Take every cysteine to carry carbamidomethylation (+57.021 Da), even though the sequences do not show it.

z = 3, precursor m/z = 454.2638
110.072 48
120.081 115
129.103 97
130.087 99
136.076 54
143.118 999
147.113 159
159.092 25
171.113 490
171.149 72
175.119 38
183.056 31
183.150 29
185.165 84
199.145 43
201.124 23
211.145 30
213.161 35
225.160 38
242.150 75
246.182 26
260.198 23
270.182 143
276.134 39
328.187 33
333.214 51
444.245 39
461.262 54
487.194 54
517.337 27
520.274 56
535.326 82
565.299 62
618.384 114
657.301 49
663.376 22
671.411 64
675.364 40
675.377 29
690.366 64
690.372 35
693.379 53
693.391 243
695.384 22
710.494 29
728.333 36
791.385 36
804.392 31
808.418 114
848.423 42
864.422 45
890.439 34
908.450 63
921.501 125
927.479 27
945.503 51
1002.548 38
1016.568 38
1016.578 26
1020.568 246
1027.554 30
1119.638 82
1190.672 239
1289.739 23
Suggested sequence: AVAVVIDPIQSVK, carrying a sodium ion in place of a proton (+21.982 Da) at an undetermined site (probable, 90%)
Measured neutral mass: 1359.770 Da
Marked peaks:
- 129.103: y1-H2O
- 130.087: y1-NH3
- 143.118: a2
- 147.113: y1
- 171.113: b2
- 171.149: int(VV-CO)
- 183.150: int(PI-CO)
- 185.165: int(VI-CO)
- 199.145: int(VV)
- 211.145: int(PI)
- 213.161: int(VI)
- 242.150: b3
- 246.182: y2
- 270.182: int(VAV)
- 333.214: y3
- 444.245: y4-NH3
- 461.262: y8²⁺
- 671.411: y6
- 690.372: b7
- 791.385: y7-NH3
- 808.418: y7
- 921.501: y8
- 1002.548: y9-H2O
- 1020.568: y9
- 1119.638: y10
- 1190.672: y11
- 1289.739: y12

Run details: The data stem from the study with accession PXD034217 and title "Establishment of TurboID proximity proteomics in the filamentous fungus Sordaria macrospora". The sample was prepared from Sordaria macrospora. Conditions of this sample: material: mycelium; medium: Sordaria Westergaard's medium with 50 nM biotin and 40 mg/L arginine; time: 4 days growth; treatment: biotin boost 10 µM, 30 min; extract: biotin affinity purification (Strep-Tactin). enzyme=trypsin. MS instrument: Q Exactive HF. The peak lists were processed by MaxQuant, which moves fragments of known charge to their 1+ m/z.